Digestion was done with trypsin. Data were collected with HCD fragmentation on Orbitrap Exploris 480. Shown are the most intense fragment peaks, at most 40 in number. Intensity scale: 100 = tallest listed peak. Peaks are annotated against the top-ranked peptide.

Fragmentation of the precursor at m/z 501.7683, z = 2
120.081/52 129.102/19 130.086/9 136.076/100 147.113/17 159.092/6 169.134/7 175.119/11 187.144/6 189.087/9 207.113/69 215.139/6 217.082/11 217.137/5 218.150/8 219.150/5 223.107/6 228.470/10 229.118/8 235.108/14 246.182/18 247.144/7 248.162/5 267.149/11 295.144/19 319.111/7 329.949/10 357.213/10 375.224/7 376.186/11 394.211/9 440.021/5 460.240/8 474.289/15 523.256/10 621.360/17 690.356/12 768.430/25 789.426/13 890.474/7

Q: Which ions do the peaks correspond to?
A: {"147.113": "y1 +K", "246.182": "y2 +V", "375.224": "y3 +E", "474.289": "y4 +V", "621.360": "y5 +F", "768.430": "y6 +F", "235.108": "b2 +AY", "129.102": "y1-18", "130.086": "y1-17", "357.213": "y3-18", "207.113": "a2", "219.150": "internal FV-28", "229.118": "internal VE", "247.144": "internal FV", "267.149": "internal FF-28", "295.144": "internal FF", "376.186": "internal FVE", "394.211": "internal FFV", "523.256": "internal FFVE", "120.081": "F immonium", "136.076": "Y immonium"}

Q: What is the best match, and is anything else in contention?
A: AYFFVEVK
Estimated confidence: firm

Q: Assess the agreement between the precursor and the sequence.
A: The deviation from the calculated m/z of 501.7684 is -0.2 ppm.

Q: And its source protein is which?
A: Isoform 4 of Mediator of RNA polymerase II transcription subunit 25 (MED25, Q71SY5-4), residues 735 to 742.

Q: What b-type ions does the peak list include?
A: b2.

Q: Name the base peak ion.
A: The ion at m/z 136.076 is Y immonium, corresponding to the immonium ion of tyrosine.